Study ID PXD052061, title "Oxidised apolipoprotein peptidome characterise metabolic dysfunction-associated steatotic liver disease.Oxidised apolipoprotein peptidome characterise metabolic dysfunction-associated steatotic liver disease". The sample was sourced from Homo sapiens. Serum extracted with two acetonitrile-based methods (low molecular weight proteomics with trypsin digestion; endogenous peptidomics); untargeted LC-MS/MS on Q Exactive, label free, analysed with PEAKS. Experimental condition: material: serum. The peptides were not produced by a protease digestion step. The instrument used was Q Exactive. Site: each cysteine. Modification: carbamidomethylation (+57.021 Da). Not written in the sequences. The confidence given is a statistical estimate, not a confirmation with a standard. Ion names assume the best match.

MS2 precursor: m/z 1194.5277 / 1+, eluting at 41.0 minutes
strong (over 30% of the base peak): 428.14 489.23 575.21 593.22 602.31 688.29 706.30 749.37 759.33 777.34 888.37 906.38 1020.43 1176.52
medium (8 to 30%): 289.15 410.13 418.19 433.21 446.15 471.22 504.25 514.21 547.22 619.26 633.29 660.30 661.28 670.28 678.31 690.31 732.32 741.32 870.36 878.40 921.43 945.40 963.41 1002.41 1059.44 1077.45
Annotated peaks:
mz,ion
289.15,y4
418.19,y5
433.21,int GDFL
446.15,b5
471.22,y6-H2O
489.23,y6
575.21,b6-H2O
593.22,b6
602.31,y7
678.31,a7
688.29,b7-H2O
706.30,b7
759.33,b8-H2O
777.34,b8
888.37,b9-H2O
906.38,b9
921.43,y10
945.40,b10-H2O
963.41,b10
1002.41,b11-H2O
1020.43,b11
1059.44,b12-H2O
1077.45,b12
1176.52,precursor-H2O
Best match: SGEGDFLAEGGGV 99%
Mods: none; Calculated monoisotopic mass: 1193.5200 Da; Precursor mass error: +0.3 ppm; Bonds covered: 9 of 12; Protein's organism: Homo sapiens